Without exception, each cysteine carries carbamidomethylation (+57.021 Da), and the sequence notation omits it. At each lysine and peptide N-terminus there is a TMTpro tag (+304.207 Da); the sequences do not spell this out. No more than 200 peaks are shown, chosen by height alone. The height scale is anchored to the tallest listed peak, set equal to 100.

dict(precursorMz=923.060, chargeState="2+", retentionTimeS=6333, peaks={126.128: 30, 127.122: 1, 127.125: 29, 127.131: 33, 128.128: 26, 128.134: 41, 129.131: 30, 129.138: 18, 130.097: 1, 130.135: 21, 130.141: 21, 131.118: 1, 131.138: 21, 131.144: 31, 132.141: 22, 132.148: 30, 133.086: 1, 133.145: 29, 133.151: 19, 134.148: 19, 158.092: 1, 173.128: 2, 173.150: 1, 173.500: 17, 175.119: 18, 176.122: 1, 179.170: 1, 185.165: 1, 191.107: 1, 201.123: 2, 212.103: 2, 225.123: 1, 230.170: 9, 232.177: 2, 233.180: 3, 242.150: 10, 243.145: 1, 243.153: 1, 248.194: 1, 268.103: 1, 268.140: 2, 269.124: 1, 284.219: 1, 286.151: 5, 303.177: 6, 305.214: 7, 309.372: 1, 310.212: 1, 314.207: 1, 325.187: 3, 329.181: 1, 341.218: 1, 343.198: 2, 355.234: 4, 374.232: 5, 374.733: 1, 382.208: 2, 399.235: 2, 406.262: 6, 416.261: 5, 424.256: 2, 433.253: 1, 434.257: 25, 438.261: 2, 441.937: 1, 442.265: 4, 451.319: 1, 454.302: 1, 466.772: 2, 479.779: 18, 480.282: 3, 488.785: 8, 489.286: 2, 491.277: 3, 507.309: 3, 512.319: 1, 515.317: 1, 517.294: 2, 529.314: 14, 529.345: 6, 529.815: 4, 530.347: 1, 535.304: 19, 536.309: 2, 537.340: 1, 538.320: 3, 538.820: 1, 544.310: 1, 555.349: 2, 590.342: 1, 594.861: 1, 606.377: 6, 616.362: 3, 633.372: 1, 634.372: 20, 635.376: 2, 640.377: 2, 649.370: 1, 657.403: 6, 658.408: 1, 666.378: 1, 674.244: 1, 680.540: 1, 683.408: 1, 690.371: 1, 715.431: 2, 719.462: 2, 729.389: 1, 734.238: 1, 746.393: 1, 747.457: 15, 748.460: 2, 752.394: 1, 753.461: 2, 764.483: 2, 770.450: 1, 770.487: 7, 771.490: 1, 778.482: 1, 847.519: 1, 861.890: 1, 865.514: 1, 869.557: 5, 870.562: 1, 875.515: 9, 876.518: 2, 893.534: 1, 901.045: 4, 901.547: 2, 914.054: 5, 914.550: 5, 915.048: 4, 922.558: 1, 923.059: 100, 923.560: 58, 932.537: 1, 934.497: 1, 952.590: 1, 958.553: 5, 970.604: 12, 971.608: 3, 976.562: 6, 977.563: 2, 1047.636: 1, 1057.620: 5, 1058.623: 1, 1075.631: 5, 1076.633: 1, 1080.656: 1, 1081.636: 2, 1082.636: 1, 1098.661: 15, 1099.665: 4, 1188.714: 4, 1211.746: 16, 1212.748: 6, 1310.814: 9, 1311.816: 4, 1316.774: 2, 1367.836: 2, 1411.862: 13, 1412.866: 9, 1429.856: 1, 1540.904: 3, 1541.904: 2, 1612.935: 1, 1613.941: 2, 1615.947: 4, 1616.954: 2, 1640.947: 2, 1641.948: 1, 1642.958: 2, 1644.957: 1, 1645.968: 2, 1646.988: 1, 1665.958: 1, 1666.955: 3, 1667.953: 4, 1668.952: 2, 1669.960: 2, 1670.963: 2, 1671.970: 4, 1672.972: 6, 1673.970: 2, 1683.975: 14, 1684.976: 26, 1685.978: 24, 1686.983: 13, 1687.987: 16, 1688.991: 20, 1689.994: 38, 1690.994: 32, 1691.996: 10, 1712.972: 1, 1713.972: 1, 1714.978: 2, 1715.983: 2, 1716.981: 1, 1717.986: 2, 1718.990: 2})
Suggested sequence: ETVLQTVLQLIQR
Confidence: secure
Alternative assignments: none close
Calculated monoisotopic mass: 1844.1056 Da | Matched intensity: 70% | Cleavages seen: 12 of 12 | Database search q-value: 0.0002 | Protein: UMP-CMP kinase 2, mitochondrial (Cmpk2, D3ZC63) | Measured neutral mass: 1844.105 Da | Order not fixed by the main ion series: none
Annotated peaks: 126.128 -> tag reporter; 127.122 -> tag reporter; 127.125 -> tag reporter; 127.131 -> tag reporter; 128.128 -> tag reporter; 128.134 -> tag reporter; 129.131 -> tag reporter; 129.138 -> tag reporter; 130.135 -> tag reporter; 130.141 -> tag reporter; 131.138 -> tag reporter; 131.144 -> tag reporter; 132.141 -> tag reporter; 132.148 -> tag reporter; 133.145 -> tag reporter; 133.151 -> tag reporter; 134.148 -> tag reporter; 158.092 -> y1-NH3; 173.128 -> internal TV-CO; 175.119 -> y1; 176.122 -> y1 M+1; 201.123 -> internal TV; 242.150 -> internal LQ; 243.153 -> internal LQ M+1; 286.151 -> y2-NH3; 303.177 -> y2; 305.214 -> whole tag; 314.207 -> internal TVL; 325.187 -> internal LQT-H2O; 329.181 -> internal QTV; 341.218 -> internal VLQ; 343.198 -> internal LQT; 355.234 -> internal LQL; 399.235 -> y3-NH3; 406.262 -> a1; 416.261 -> y3; 434.257 -> b1; 442.265 -> internal TVLQ; 454.302 -> internal VLQL; 507.309 -> a2; 512.319 -> y4-NH3; 517.294 -> b2-H2O; 529.345 -> y4; 530.347 -> y4 M+1; 535.304 -> b2; 536.309 -> b2 M+1; 606.377 -> y10^2; 616.362 -> b3-H2O; 634.372 -> b3; 635.376 -> b3 M+1; 640.377 -> y5-NH3; 657.403 -> y5; 658.408 -> y5 M+1; 719.462 -> a4; 747.457 -> b4; 748.460 -> b4 M+1; 753.461 -> y6-NH3; 770.487 -> y6; 771.490 -> y6 M+1; 847.519 -> a5; 869.557 -> y7; 870.562 -> y7 M+1; 875.515 -> b5; 876.518 -> b5 M+1; 914.054 -> precursor-H2O^2; 914.550 -> precursor-H2O^2 M+1; 915.048 -> precursor-H2O^2 M+2; 923.059 -> precursor^2; 923.560 -> precursor^2 M+1; 952.590 -> y8-H2O; 958.553 -> b6-H2O; 970.604 -> y8; 971.608 -> y8 M+1; 976.562 -> b6; 977.563 -> b6 M+1; 1047.636 -> a7; 1057.620 -> b7-H2O; 1058.623 -> b7-H2O M+1; 1075.631 -> b7; 1076.633 -> b7 M+1; 1080.656 -> y9-H2O; 1081.636 -> y9-NH3; 1082.636 -> y9-NH3 M+1; 1098.661 -> y9; 1099.665 -> y9 M+1; 1188.714 -> b8; 1211.746 -> y10; 1212.748 -> y10 M+1; 1310.814 -> y11; 1311.816 -> y11 M+1; 1316.774 -> b9; 1411.862 -> y12; 1412.866 -> y12 M+1; 1429.856 -> b10

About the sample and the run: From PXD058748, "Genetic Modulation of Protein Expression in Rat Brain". Species sampled: Rattus norvegicus. Digested with trypsin. Instrument = Orbitrap Fusion; fragmentation = HCD.